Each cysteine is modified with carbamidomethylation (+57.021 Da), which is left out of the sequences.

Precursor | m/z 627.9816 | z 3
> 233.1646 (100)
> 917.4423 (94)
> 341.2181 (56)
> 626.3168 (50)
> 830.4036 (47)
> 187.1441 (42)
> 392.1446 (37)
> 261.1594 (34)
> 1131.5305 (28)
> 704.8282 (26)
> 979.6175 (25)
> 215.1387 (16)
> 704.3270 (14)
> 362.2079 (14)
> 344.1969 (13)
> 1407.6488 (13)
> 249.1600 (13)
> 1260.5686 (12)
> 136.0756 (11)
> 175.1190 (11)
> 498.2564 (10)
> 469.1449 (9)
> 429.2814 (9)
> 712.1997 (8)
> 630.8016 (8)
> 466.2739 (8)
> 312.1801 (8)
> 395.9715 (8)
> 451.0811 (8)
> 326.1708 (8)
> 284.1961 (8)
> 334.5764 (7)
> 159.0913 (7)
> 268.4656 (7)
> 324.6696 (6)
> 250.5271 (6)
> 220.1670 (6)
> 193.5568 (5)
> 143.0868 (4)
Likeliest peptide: FLTIFEDVSGFGAWHR
Confidence: very high, 99%
Mods: none; Elemental formula: C90H124N22O23; Precursor mass error: +1.1 ppm; Explained intensity: 70%; Bonds covered: 11 of 15; Precursor neutral mass: 1880.923 Da
Peaks accounted for: 159.0913 is immonium W, 175.1190 is y(1), 187.1441 is int LT-CO, 215.1387 is int LT, 233.1646 is a(2), 261.1594 is b(2), 312.1801 is y(2), 344.1969 is b(3)-H2O, 362.2079 is b(3), 392.1446 is int FED, 498.2564 is y(3), 626.3168 is y(5), 630.8016 is y(11)++, 704.3270 is y(12)++, 830.4036 is y(7), 917.4423 is y(8), 1131.5305 is y(10), 1260.5686 is y(11), 1407.6488 is y(12)

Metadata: Sample source (organism): Homo sapiens. Sample details: run type: fraction series; strain: MHCC97H; material: cells; health: hepatocellular carcinoma; method: Q Exactive, data-dependent LC-MS/MS; fraction: fraction 20. Peptides were fragmented with HCD.